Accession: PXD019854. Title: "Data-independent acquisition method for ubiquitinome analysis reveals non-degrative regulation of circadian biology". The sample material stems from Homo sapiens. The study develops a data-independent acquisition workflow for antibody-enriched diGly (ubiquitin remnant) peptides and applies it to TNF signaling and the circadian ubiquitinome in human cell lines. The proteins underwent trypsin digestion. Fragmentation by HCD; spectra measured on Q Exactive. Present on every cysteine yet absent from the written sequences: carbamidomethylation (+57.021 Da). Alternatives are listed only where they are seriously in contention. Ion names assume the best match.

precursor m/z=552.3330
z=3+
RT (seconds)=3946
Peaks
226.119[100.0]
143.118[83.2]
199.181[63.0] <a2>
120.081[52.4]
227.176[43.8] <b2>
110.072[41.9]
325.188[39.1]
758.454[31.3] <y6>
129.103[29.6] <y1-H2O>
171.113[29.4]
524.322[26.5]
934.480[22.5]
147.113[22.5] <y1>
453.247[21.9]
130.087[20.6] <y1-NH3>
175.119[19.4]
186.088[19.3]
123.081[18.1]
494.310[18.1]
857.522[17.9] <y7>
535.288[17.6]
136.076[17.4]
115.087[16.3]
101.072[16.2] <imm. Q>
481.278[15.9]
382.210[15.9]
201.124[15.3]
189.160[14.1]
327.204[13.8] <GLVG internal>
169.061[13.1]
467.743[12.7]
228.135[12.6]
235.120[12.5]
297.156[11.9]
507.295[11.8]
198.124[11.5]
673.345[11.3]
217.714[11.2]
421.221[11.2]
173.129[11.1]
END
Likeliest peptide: ILVTGGSGLVGK[+114.0429]AIQK
Match probability: 90%
Calculated monoisotopic mass: 1653.9778 Da; Explained intensity: 26%; Precursor neutral mass: 1653.977 Da; Residues whose order the peaks leave open: V3-L9, G11-Q15